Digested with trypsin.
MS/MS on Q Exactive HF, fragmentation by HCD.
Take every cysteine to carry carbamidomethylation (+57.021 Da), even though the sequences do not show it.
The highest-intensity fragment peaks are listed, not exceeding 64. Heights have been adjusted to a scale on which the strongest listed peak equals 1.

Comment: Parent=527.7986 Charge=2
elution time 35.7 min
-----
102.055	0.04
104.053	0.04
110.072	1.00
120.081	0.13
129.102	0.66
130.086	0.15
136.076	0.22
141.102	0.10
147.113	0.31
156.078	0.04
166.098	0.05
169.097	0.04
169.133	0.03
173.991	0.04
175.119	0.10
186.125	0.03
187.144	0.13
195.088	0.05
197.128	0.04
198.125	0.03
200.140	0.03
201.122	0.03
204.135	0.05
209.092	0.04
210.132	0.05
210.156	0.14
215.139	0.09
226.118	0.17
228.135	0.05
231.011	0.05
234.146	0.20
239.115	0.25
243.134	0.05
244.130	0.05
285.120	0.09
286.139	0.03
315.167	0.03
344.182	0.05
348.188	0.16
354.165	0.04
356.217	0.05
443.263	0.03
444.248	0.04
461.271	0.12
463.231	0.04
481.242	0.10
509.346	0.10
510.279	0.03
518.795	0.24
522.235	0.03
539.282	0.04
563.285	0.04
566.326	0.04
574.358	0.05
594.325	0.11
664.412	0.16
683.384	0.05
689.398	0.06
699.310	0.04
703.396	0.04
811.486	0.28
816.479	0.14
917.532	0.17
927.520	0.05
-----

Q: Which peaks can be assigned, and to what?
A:
147.113	y1 +K
234.146	y2 +S
348.188	y3 +N
461.271	y4 +L
574.358	y5 +I
703.396	y6 +E
816.479	y7 +L
917.532	y8 +T
239.115	b2 +HT
481.242	b4 +LE
594.325	b5 +I
129.102	y1-H2O
130.086	y1-NH3
443.263	y4-H2O
444.248	y4-NH3
463.231	b4-H2O
689.398	b6-H2O
518.795	p-H2O²⁺
187.144	internal TL-CO
197.128	internal TL-H2O
200.140	internal LN-CO
215.139	internal TL
228.135	internal LN
243.134	internal LE
315.167	internal LNS
344.182	internal TLE
356.217	internal LEI
102.055	imm E
110.072	imm H

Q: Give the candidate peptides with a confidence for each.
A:
  HTLEILNSK, secure, 99%

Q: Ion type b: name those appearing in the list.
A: b2, b4 and b5.

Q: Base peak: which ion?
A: The peak at m/z 110.072 is the ion imm H, which here means the immonium ion of histidine.

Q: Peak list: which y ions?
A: y1, y2, y3, y4, y5, y6, y7 and y8.